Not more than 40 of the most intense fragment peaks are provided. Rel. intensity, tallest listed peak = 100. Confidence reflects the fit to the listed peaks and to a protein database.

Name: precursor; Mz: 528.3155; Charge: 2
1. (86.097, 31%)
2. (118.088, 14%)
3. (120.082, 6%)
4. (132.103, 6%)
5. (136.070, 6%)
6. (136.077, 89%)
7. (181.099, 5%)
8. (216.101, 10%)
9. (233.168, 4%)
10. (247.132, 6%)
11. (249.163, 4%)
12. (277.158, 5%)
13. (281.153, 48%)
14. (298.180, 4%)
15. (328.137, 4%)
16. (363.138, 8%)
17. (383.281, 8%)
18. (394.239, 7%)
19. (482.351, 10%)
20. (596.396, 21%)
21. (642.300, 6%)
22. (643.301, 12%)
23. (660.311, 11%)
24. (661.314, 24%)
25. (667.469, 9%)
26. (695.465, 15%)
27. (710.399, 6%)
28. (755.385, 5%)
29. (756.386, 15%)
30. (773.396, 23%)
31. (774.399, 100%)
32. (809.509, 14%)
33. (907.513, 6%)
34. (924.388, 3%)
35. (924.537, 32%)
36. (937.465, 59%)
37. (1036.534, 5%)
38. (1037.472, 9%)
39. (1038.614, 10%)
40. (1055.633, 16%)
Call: RLIVNVNDL (very high, 99%)
Molecular formula: C46H82N14O14; Calculated monoisotopic mass: 1054.6135 Da; Error: +2.8 ppm; Matched intensity: 26%; Bond coverage: 6 of 8; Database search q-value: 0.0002; Organism: Homo sapiens; Order not fixed by the main ion series: R1-I3
Fragment annotation: b8 924.537, imm L/I 86.097, b5 596.396, precursor 1055.633, b6 695.465, b7 809.509, b4 482.351, a6 667.469, b3 383.281, y2 247.132, b8-NH3 907.513, y1 132.103, b4-NH3++ 233.168
Apparently also in the isolation window: SQM(+15.99)PTVIYV (2+), giving y1 118.088, b2 216.101, y2 281.153, b3 363.138, y3 394.239, b6 660.311, b7 773.396

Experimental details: The specimen is from Homo sapiens. Sample conditions: run type: fraction series; strain: SK-N-MC expressing HLA-A*02:01; material: cells; health: Ewing sarcoma; treatment: untreated; extract: HLA class I peptides (bb7.2 immunoprecipitation); fraction: 4. The workflow contained no protease digestion step. The spectra were recorded on Orbitrap Fusion.